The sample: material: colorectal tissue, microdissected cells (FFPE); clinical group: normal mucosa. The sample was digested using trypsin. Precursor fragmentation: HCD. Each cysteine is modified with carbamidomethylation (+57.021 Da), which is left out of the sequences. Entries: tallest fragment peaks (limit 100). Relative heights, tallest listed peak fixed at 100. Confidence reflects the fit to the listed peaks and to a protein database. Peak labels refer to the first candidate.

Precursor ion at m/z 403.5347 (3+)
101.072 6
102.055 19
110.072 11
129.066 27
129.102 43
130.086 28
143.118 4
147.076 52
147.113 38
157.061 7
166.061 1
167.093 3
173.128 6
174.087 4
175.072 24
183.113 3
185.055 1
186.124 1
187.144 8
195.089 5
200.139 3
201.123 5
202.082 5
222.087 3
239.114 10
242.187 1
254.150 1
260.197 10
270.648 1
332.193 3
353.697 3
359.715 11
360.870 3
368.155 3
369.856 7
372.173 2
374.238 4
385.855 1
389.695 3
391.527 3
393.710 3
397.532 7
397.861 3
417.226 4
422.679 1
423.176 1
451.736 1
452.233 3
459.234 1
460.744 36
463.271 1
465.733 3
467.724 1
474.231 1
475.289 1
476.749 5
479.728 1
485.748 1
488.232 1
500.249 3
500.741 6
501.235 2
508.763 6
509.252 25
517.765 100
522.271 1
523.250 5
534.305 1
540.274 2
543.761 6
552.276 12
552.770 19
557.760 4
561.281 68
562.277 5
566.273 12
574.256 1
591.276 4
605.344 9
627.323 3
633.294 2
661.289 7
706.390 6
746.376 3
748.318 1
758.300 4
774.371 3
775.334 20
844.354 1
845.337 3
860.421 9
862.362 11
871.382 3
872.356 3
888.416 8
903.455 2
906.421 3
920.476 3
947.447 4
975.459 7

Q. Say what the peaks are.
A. [(147.113, "y(1)"), (260.197, "y(2)"), (374.238, "y(3)"), (475.289, "y(4)"), (359.715, "y(6)++"), (417.226, "y(7)++"), (920.476, "y(8)"), (460.744, "y(8)++"), (517.765, "y(9)++"), (561.281, "y(10)++"), (175.072, "b(2)"), (129.102, "y(1)-H2O"), (130.086, "y(1)-NH3"), (242.187, "y(2)-H2O"), (903.455, "y(8)-NH3"), (451.736, "y(8)-H2O++"), (452.233, "y(8)-NH3++"), (508.763, "y(9)-H2O++"), (509.252, "y(9)-NH3++"), (552.276, "y(10)-H2O++"), (552.770, "y(10)-NH3++"), (157.061, "b(2)-H2O"), (147.076, "a(2)"), (397.532, "parent-H2O+++"), (397.861, "parent-NH3+++"), (174.087, "int. SN-CO"), (202.082, "int. SN"), (459.234, "int. RSTN")]

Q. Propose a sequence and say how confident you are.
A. SSNSDRSTNLK (confidence 0.99)